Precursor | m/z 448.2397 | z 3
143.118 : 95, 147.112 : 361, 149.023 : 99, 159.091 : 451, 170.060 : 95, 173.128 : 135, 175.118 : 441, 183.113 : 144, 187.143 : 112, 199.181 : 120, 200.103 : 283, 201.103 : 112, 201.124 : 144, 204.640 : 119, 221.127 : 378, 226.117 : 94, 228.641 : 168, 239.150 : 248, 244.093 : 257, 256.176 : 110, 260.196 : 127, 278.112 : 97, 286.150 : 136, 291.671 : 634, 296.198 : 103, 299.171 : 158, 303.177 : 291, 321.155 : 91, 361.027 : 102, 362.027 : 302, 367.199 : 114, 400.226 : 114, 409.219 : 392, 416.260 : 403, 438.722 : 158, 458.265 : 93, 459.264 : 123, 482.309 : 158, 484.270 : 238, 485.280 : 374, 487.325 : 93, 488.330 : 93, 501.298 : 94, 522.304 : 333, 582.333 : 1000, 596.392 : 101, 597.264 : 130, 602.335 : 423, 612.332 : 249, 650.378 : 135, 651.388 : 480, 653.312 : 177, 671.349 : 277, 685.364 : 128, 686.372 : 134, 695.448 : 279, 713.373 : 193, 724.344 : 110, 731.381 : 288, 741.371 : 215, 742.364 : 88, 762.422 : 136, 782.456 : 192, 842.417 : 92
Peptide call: VRPMQEWLQR
Assignment confidence: confident, 99%
Modified residues: none | Chemical formula: C59H95N19O15S | Mass error: -0.2 ppm | Backbone bonds with an ion: 7 of 9 | Measured neutral mass: 1341.697 Da
Fragment annotation:
| m/z | ion |
|---|---|
| 159.09 | imm. W |
| 175.12 | y1 |
| 239.15 | b2-NH3 |
| 256.18 | b2 |
| 286.15 | y2-NH3 |
| 303.18 | y2 |
| 416.26 | y3 |
| 484.27 | b4 |
| 602.34 | y4 |
| 612.33 | b5 |
| 713.37 | y5-H2O |
| 724.34 | b6-NH3 |
| 731.38 | y5 |
| 741.37 | b6 |
| 842.42 | y6-NH3 |

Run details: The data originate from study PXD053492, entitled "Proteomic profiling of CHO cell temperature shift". In terms of species, the sample is from Cricetulus griseus. Sample conditions: strain: CHO-K1 (monoclonal antibody producing); material: cells; medium: SFM-II; treatment: 37 °C (no shift). Digestion was done with trypsin. Instrument and fragmentation method: Orbitrap Eclipse, HCD.